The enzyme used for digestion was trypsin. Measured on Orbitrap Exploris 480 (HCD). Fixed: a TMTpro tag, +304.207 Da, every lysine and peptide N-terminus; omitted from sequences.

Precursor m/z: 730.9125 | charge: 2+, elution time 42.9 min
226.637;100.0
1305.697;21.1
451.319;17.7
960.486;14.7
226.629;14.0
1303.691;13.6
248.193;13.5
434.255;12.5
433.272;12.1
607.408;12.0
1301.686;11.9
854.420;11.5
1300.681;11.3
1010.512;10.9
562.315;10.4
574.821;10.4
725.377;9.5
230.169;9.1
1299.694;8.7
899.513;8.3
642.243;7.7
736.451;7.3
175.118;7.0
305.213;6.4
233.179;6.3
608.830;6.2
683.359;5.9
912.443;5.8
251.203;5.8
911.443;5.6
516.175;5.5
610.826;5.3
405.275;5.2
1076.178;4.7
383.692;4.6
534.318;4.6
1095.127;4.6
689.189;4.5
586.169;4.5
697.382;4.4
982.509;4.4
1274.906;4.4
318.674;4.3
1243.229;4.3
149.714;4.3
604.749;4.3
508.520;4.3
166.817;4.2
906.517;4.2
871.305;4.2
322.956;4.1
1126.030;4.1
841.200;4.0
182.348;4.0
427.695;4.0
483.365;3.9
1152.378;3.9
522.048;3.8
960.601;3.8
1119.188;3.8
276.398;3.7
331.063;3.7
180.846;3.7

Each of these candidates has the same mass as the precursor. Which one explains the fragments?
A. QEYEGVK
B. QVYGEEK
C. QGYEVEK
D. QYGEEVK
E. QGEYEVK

Result: A, QEYEGVK. Number of matched b and y ions: 10 for A, 3 for B, 3 for C, 4 for D and 4 for E.

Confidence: high
Ions assigned: y1 (451.319), b1 (433.272), y3 (607.408), b4 (854.420), b6 (1010.512), b2 (562.315), b3 (725.377), y5 (899.513), y4 (736.451), whole tag (305.213), b5 M+1 (912.443), b5 (911.443), a1 (405.275), a2 (534.318), a3 (697.382), a6 (982.509)